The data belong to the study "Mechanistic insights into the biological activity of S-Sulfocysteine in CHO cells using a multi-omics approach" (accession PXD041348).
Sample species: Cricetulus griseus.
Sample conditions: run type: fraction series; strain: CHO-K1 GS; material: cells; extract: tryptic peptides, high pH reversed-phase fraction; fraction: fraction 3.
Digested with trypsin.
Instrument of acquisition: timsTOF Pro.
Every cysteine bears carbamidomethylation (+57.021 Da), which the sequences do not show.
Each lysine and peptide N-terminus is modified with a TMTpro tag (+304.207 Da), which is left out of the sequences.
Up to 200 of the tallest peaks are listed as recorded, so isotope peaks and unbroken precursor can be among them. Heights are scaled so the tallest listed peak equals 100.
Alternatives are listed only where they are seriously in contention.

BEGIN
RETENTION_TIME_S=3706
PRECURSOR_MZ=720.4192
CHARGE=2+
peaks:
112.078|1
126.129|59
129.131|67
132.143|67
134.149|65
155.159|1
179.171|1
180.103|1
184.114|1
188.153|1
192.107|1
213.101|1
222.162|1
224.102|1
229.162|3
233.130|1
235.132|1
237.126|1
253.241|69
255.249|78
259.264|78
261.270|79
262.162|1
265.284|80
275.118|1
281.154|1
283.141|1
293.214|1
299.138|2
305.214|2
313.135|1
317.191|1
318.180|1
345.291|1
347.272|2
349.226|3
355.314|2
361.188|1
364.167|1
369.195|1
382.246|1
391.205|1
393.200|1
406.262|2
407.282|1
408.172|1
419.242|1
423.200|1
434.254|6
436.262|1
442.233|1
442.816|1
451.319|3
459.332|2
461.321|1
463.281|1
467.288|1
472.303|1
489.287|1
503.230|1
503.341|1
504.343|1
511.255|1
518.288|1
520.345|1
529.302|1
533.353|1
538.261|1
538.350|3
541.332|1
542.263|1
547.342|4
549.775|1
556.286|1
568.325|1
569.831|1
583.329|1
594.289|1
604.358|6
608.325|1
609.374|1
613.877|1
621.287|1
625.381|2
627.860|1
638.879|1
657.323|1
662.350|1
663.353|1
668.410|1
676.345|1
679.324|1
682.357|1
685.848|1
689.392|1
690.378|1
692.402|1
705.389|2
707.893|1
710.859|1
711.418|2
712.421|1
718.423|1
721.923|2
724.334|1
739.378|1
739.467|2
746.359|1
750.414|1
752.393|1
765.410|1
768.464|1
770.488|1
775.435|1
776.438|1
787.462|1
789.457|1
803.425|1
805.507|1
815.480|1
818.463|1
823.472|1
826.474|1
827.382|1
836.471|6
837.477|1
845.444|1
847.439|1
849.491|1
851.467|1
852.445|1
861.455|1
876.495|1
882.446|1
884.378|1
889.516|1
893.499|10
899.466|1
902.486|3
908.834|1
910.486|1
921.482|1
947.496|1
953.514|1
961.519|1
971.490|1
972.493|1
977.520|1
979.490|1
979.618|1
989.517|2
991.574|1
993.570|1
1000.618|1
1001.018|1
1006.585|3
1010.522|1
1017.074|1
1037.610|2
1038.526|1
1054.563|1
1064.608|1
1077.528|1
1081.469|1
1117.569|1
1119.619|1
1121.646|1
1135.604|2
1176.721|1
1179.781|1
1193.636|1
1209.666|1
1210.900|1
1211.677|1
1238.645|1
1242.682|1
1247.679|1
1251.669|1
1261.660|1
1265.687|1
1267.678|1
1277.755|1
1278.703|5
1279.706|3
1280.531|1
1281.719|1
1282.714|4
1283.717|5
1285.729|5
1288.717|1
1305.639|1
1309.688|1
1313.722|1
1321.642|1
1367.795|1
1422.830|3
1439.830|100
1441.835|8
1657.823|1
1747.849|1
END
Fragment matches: [(126.129, "reporter"), (129.131, "reporter"), (132.143, "reporter"), (134.149, "reporter"), (305.214, "tag ion"), (406.262, "a(1)"), (434.254, "b(1)"), (451.319, "y(1)"), (520.345, "y(2)-H2O"), (538.350, "y(2)"), (547.342, "b(2)"), (604.358, "b(3)"), (625.381, "y(3)"), (711.418, "precursor-H2O++"), (818.463, "y(5)-H2O"), (836.471, "y(5)"), (837.477, "y(5) M+1"), (893.499, "y(6)"), (902.486, "b(6)"), (961.519, "a(7)"), (989.517, "b(7)"), (1006.585, "y(7)"), (1439.830, "precursor")]
Best match: ELGPNSSK
Match confidence: 90%
Modified residues: only the fixed ones
Precursor mass error: -2.7 ppm
Explained intensity: 44%
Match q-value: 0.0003
Precursor neutral mass: 1438.824 Da
Order not shown by the fragments: P4-N5